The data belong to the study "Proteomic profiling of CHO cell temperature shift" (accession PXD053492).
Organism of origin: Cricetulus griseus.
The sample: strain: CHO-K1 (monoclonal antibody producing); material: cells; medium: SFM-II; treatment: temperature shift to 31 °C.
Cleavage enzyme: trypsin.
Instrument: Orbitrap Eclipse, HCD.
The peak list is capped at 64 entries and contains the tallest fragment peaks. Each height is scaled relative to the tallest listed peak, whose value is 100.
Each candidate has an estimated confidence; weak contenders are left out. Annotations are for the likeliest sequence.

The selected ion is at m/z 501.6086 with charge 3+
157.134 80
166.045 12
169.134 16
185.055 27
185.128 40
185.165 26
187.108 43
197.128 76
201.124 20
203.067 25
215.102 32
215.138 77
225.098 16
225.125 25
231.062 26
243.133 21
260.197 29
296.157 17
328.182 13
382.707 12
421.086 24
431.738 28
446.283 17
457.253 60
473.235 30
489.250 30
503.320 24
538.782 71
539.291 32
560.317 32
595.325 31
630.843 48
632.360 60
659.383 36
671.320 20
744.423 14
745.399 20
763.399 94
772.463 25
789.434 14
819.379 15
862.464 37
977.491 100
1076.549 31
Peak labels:
157.134 internal LA-CO
185.128 internal LA
187.108 internal VD-CO
215.102 internal VD
215.138 a2
225.125 b2-H2O
243.133 b2
260.197 y2
296.157 b3-H2O
431.738 y7²⁺
489.250 y8²⁺
503.320 y4
538.782 y9²⁺
595.325 y10²⁺
630.843 y11²⁺
632.360 y5
763.399 y6
862.464 y7
977.491 y8
1076.549 y9
What it could be:
- ELALVDVMEDKLK (99%)
Formula: C66H115N15O22S | Precursor error: -1.5 ppm | Bonds covered: 9 of 12 | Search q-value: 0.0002 | Observed mass: 1501.804 Da | Stretches of unproven order: E1-L2, D10-K11, L12-K13